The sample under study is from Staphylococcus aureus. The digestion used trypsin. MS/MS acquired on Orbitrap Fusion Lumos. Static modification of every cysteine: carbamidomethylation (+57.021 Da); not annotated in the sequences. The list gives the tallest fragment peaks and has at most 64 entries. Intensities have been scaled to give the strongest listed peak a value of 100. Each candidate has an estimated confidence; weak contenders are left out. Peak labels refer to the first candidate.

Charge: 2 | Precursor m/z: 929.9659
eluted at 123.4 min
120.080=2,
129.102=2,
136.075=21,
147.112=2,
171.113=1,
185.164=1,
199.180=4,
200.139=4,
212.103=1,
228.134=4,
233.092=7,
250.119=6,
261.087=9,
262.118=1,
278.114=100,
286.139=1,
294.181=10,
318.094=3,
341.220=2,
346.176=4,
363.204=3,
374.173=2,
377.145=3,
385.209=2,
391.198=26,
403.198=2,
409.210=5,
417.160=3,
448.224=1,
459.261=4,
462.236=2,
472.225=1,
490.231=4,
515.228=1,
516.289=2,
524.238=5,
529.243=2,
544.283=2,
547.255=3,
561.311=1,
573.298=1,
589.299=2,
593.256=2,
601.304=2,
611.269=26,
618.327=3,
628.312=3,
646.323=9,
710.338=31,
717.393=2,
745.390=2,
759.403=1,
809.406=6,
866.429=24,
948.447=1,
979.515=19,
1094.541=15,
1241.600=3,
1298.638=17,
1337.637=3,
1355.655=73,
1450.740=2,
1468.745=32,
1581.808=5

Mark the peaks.
147.112 (y1 +K); 294.181 (y2 +F); 409.210 (y3 +D); 524.238 (y4 +D); 611.269 (y5 +S); 710.338 (y6 +V); 809.406 (y7 +V); 866.429 (y8 +G); 979.515 (y9 +L); 1094.541 (y10 +D); 1241.600 (y11 +F); 1298.638 (y12 +G); 1355.655 (y13 +G); 1468.745 (y14 +I); 1581.808 (y15 +I); 278.114 (b2 +YN); 391.198 (b3 +I); 561.311 (b5 +IG); 618.327 (b6 +G); 1450.740 (b14); 129.102 (y1-H2O); 593.256 (y5-H2O); 1337.637 (y13-H2O); 261.087 (b2-NH3); 374.173 (b3-NH3); 544.283 (b5-NH3); 601.304 (b6-NH3); 250.119 (a2); 363.204 (a3); 171.113 (IG internal); 200.139 (NI-CO internal); 228.134 (NI internal); 262.118 (GGF internal); 286.139 (DLG internal); 318.094 (SDD internal); 341.220 (NII internal); 377.145 (GGFD internal); 385.209 (DLGV internal); 417.160 (VSDD internal); 120.080 (imm. F); 136.075 (imm. Y)

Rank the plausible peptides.
YNIIGGFDLGVVSDDFK (confident, 99%)

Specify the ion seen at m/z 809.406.
At m/z 809.406: y7, corresponding to the last 7 residues (VVSDDFK), charge 1+.

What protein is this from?
Probable glycine dehydrogenase (decarboxylating) subunit 1 (gcvPA, P64217), residues 404 to 420.